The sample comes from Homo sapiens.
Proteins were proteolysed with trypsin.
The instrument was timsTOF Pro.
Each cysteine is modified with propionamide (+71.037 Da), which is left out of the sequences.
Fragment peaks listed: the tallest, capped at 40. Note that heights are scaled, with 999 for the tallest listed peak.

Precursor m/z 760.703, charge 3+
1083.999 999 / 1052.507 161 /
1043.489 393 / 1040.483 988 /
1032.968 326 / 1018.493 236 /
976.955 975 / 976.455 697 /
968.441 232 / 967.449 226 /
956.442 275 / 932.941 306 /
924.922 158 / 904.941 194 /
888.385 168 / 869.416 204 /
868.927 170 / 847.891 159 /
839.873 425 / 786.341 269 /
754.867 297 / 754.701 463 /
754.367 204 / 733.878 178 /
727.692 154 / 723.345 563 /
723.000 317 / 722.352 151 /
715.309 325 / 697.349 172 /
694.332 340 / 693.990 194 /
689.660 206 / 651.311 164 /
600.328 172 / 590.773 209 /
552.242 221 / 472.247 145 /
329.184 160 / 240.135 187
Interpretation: ISGASEK[Succinyl]DIVHSGLAYTM[Oxidation]ER
Match probability: 85%
Chemical formula: C96H154N26O36S
Monoisotopic mass: 2279.0740 Da
Intensity explained: 65%
Backbone bonds with an ion: 12 of 19
Protein match: Glutamate dehydrogenase 1, mitochondrial (GLUD1, P00367)
Location: 497-516
Organism: Homo sapiens
Precursor neutral mass: 2279.087 Da
Residues the ladder does not order: G3-A4, E6-K7, I9-V10, G13-L14, T17-R20
Ion assignments:
- b3-H2O, 240.135
- b4, 329.184
- y4, 552.242
- y10²⁺, 590.773
- y5-CH4SO, 651.311
- y18³⁺, 693.990
- y5, 715.309
- y19³⁺, 723.000
- y13²⁺, 754.367
- precursor-H2O³⁺, 754.701
- y13²⁺ 13C, 754.867
- y6, 786.341
- b8, 888.385
- y15²⁺, 932.941
- y8, 956.442
- y16-H2O²⁺, 967.449
- y16²⁺, 976.455
- y16²⁺ 13C, 976.955
- y18²⁺, 1040.483
- y9, 1043.489
- y19²⁺, 1083.999